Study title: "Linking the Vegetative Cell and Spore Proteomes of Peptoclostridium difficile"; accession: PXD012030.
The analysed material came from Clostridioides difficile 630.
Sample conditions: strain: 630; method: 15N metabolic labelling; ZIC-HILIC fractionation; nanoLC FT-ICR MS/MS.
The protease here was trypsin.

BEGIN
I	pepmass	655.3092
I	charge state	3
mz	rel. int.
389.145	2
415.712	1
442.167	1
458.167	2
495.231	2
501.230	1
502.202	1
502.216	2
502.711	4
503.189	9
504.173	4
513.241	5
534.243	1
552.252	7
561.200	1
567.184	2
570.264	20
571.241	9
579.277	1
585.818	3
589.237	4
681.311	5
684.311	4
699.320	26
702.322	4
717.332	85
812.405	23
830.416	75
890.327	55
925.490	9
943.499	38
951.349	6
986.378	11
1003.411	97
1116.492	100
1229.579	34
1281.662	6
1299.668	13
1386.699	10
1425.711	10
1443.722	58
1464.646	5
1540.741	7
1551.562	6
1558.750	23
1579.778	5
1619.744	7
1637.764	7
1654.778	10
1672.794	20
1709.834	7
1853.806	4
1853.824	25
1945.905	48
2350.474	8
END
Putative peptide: QYNDGSENLLIFGGGDHK - 99%
PTMs: none; Molecular formula: C85H126N24O30; Theoretical neutral mass: 1962.9072 Da; Bonds covered: 11 of 17; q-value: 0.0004; Measured neutral mass: 1962.906 Da; Order not shown by the fragments: Q1-Y2, N8-L9, G14-K18
Peak assignments:
389.145: b3-NH3
415.712: y8(2+)
495.231: y5-H2O
503.189: b4-H2O
504.173: b4-NH3
513.241: y5
552.252: y6-H2O
570.264: y6
585.818: y11(2+)
699.320: y7-H2O
717.332: y7
812.405: y8-H2O
830.416: y8
890.327: b8-H2O
925.490: y9-H2O
943.499: y9
1003.411: b9-H2O
1116.492: b10-H2O
1229.579: b11-H2O
1281.662: y12-H2O
1299.668: y12
1386.699: y13
1425.711: y14-H2O
1443.722: y14
1540.741: y15-H2O
1558.750: y15
1654.778: y16-H2O
1672.794: y16